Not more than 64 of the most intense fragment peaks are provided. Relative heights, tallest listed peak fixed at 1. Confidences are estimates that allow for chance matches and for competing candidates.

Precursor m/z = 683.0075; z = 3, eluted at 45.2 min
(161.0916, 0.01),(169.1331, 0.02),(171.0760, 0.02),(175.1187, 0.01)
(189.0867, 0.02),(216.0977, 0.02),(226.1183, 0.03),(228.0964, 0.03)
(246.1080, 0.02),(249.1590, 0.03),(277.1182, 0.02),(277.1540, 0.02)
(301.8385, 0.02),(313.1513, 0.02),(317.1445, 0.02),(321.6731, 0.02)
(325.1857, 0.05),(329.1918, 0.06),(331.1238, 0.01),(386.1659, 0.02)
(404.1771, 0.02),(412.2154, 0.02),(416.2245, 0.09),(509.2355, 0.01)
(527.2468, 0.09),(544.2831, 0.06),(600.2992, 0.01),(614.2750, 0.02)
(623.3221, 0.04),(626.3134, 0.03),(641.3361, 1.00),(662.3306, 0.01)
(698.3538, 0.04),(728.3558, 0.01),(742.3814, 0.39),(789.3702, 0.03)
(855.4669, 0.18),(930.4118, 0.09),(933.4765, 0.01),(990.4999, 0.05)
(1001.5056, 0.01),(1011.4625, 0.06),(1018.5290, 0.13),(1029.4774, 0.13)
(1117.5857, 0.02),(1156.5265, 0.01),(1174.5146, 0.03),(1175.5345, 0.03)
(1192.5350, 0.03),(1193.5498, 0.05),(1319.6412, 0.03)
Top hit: STGASPVQSDVYITPQSPGR [99%]
Formula: C87H139N25O32; Calculated mass: 2046.0018 Da; Error: -0.5 ppm; Bond coverage: 15 of 19; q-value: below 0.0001; Organism: Sordaria macrospora; Measured neutral mass: 2046.001 Da; Stretches of unproven order: S1-T2, P6-V7, S9-D10, P18-G19
Fragment assignments:
m/z 161.0916: a2
m/z 171.0760: b2-H2O
m/z 175.1187: y1
m/z 189.0867: b2
m/z 216.0977: internal QS
m/z 226.1183: internal PQ
m/z 228.0964: b3-H2O
m/z 246.1080: b3
m/z 249.1590: internal YI-CO
m/z 277.1540: internal YI
m/z 313.1513: internal PQS
m/z 317.1445: b4
m/z 325.1857: internal PVQ
m/z 329.1918: y3
m/z 331.1238: internal QSD
m/z 386.1659: b5-H2O
m/z 404.1771: b5
m/z 412.2154: internal SPVQ
m/z 416.2245: y4
m/z 527.2468: internal PVQSD
m/z 544.2831: y5
m/z 600.2992: b7
m/z 623.3221: y6-H2O
m/z 626.3134: internal PVQSDV
m/z 641.3361: y6
m/z 728.3558: b8
m/z 742.3814: y7
m/z 855.4669: y8
m/z 930.4118: b10
m/z 1001.5056: y9-NH3
m/z 1018.5290: y9
m/z 1029.4774: b11
m/z 1192.5350: b12

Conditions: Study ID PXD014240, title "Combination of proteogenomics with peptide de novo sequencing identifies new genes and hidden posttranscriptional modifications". The origin of the sample is Sordaria macrospora. Sample conditions: strain: R19027 (wild type); genotype: wild type; genome: PRJNA391581; material: mycelium; time: 7 days; medium: BMM liquid medium; method: trypsin digestion, pH 8. Protease for the digest: trypsin.